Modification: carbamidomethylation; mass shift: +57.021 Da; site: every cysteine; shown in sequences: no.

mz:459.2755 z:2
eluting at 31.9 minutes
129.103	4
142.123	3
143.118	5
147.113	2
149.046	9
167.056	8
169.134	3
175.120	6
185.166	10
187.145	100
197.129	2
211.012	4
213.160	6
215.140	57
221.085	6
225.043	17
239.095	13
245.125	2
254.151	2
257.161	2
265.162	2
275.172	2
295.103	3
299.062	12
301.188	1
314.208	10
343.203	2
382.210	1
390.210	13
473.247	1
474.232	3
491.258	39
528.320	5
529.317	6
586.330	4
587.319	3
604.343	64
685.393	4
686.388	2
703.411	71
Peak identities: y1 at 175.120, internal LV-CO at 185.166, a2 at 187.145, b2-H2O at 197.129, internal LV at 213.160, b2 at 215.140, y2-NH3 at 245.125, b3 at 314.208, y7-H2O 2+ at 343.203, y4 at 390.210, y5-H2O at 473.247, y5-NH3 at 474.232, y5 at 491.258, y6-H2O at 586.330, y6-NH3 at 587.319, y6 at 604.343, y7-NH3 at 686.388, y7 at 703.411
Interpretation: TLVLTGASR (prob. 99%)
Modified residues: none | Calculated mass: 916.5342 Da | Precursor mass error: +2.5 ppm | Bonds covered: 5 of 8 | Protein: Oxidoreductase, short chain dehydrogenase/reductase family (BruAb1_0113, Q57FQ5) | Protein's organism: Brucella abortus | Neutral mass: 916.536 Da | Order not fixed by the main ion series: T1-L2, G6-S8

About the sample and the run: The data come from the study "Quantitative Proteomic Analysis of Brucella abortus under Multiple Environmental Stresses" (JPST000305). The sample under study is from Brucella abortus. Experimental condition: strain: 104-M; material: cells. Proteins were cut into peptides with trypsin. Data were collected on Q Exactive.